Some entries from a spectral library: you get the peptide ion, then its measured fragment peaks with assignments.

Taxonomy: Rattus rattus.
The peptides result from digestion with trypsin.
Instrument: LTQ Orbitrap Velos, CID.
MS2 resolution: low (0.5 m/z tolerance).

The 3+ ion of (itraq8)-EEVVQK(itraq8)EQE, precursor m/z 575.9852
- 201.15   8
- 203.14   3
- 219.20   7
- 221.24   3
- 228.16   3
- 240.12   5
- 241.12   4
- 258.12   11 <y2-H2O>
- 259.13   7
- 276.12   5 <y2>
- 305.26   4
- 331.72   5
- 352.19   4
- 370.21   4
- 381.20   9 <b4(2+)>
- 381.84   3
- 387.18   8 <y3-H2O>
- 388.31   5
- 404.34   5
- 405.26   5
- 433.29   3
- 434.34   6 <b1>
- 441.40   10
- 451.36   4
- 459.39   4
- 461.36   4
- 474.44   8 <y5-H2O(2+)>
- 483.22   10 <y5(2+)>
- 483.83   5
- 484.48   7
- 526.99   7
- 532.74   11 <y6(2+)>
- 533.38   5
- 540.90   4
- 544.29   5
- 548.27   5
- 589.15   4
- 619.41   4
- 637.78   3
- 647.00   4 <y8(2+)>
- 648.26   4
- 649.17   3
- 661.56   100 <b6(2+)>
- 662.41   55
- 663.44   12
- 690.41   9
- 702.76   5
- 703.46   3
- 711.63   66
- 726.10   75 <b7(2+)>
- 752.30   3
- 753.53   12
- 754.62   19
- 761.41   28 <b4>
- 762.53   8 <b4 isotope>
- 790.12   36 <b8(2+)>
- 791.22   3
- 818.47   4
- 820.53   3
- 837.53   10 <y4>
- 838.62   4 <y4 isotope>
- 889.55   9 <b5>
- 965.55   7 <y5>
- 966.54   3 <y5 isotope>
Certainty: secure

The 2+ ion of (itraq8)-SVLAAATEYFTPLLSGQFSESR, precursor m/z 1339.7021
- 374.32   8 <y3-NH3>
- 392.42   7 <b1>
- 463.30   6 <a2>
- 473.32   5 <b2-H2O>
- 491.37   16 <b2>
- 604.45   31 <b3>
- 605.55   5 <b3 isotope>
- 675.51   36 <b4>
- 676.47   9 <b4 isotope>
- 746.57   31 <b5>
- 747.54   7 <b5 isotope>
- 810.50   9 <y7>
- 817.58   28 <b6>
- 818.59   17 <b6 isotope>
- 897.46   27 <y8>
- 898.46   11 <y8 isotope>
- 900.66   20 <b7-H2O>
- 901.71   6 <b7-H2O isotope>
- 918.68   11 <b7>
- 919.66   6 <b7 isotope>
- 1010.53   16 <y9>
- 1029.66   25 <b8-H2O>
- 1047.66   26 <b8>
- 1048.67   10 <b8 isotope>
- 1182.68   7 <a9>
- 1210.69   22 <b9>
- 1211.64   11 <b9 isotope>
- 1220.68   100 <y11>
- 1221.66   61 <y11 isotope>
- 1222.74   8
- 1260.32   6
- 1277.68   21
- 1278.69   10
- 1303.76   10 <y12-H2O>
- 1304.75   7
- 1357.77   25 <b10>
- 1358.75   10 <b10 isotope>
- 1414.84   8
- 1440.74   18 <b11-H2O>
- 1441.89   7 <b11-H2O isotope>
- 1458.78   26 <b11>
- 1459.78   13 <b11 isotope>
- 1460.77   7
- 1468.78   43 <y13>
- 1469.79   27 <y13 isotope>
- 1470.84   9
- 1631.75   45 <y14>
- 1632.76   39 <y14 isotope>
- 1633.86   13
- 1744.80   6
- 1760.84   18 <y15>
- 1761.88   21 <y15 isotope>
- 1763.02   5
- 1781.92   11 <b14>
- 1782.82   8 <b14 isotope>
- 1784.05   5
- 1861.88   29 <y16>
- 1862.94   28 <y16 isotope>
- 1863.86   5
- 1869.15   5 <b15>
- 1932.72   18
- 1933.67   23
- 1934.69   14
- 1986.84   5 <y18-NH3>
Certainty: secure

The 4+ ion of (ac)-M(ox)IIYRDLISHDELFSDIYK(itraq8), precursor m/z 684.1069
- 201.15   2
- 203.15   1
- 219.19   2
- 307.85   11 <y2(2+)>
- 325.09   2
- 341.12   10
- 355.18   3
- 388.40   1
- 418.39   1
- 429.16   11
- 450.44   3
- 451.42   57 <y1>
- 452.39   8 <y1 isotope>
- 508.40   1
- 596.44   1
- 602.64   3 <b14(3+)>
- 603.49   1
- 613.66   8
- 614.46   97 <y2>
- 615.44   21 <y2 isotope>
- 616.44   2
- 621.52   1
- 623.60   1
- 625.57   1
- 631.58   2
- 640.57   2
- 648.57   2
- 650.32   1
- 656.65   2
- 657.63   1
- 692.37   1
- 698.23   2
- 698.84   2
- 707.70   6
- 708.48   1
- 724.72   1
- 727.50   3 <y3>
- 728.65   2 <y3 isotope>
- 736.70   1
- 746.85   1
- 762.14   9 <b18(3+)>
- 773.24   5 <b12(2+)>
- 774.10   1
- 789.30   2
- 790.22   1
- 803.86   3
- 810.68   2
- 811.44   2
- 827.36   2
- 829.77   25 <y11(2+) or b13(2+)>
- 830.65   7
- 838.49   1
- 839.52   3
- 842.54   1
- 844.67   2
- 903.32   17 <b14(2+)>
- 904.18   5
- 937.80   2
- 946.77   5 <b15(2+)>
- 947.65   3
- 1004.34   100 <b16(2+)>
- 1005.19   33
- 1060.88   60 <b17(2+)>
- 1061.67   24
Certainty: secure

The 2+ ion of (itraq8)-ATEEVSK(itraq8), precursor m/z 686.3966
- 201.19   14
- 203.19   8
- 219.20   7
- 305.27   5
- 306.30   11
- 307.27   14
- 334.28   19
- 362.32   24
- 363.28   14
- 375.41   7
- 376.36   30 <b1>
- 451.39   17 <y1>
- 459.35   7 <b2-H2O>
- 504.26   7
- 508.28   6
- 510.19   5
- 535.16   6
- 538.36   20 <y2>
- 539.40   5 <y2 isotope>
- 582.32   14
- 584.40   8
- 588.37   5 <b3-H2O>
- 606.39   20 <b3>
- 607.43   6 <b3 isotope>
- 620.48   6 <y3-NH3>
- 621.45   9
- 637.47   19 <y3>
- 649.57   6
- 654.09   6
- 655.01   9
- 697.54   5
- 735.45   28 <b4>
- 736.42   8 <b4 isotope>
- 748.56   6 <y4-H2O>
- 749.59   6 <y4-NH3>
- 750.52   8
- 766.54   16 <y4>
- 834.55   27 <b5>
- 835.65   10 <b5 isotope>
- 895.58   8 <y5>
- 903.55   6 <b6-H2O>
- 921.60   10 <b6>
- 996.63   32 <y6>
- 997.63   19 <y6 isotope>
- 1049.63   14
- 1050.62   6
- 1065.66   16
- 1066.72   15
- 1067.67   100
- 1068.64   47
- 1135.63   6
- 1149.64   7
- 1150.62   5
- 1151.62   15
- 1152.64   12
- 1153.64   25
- 1154.61   10
- 1209.73   5
- 1223.73   6
- 1225.66   10
- 1226.69   6
- 1227.74   8
- 1229.66   8
- 1230.69   5
Certainty: secure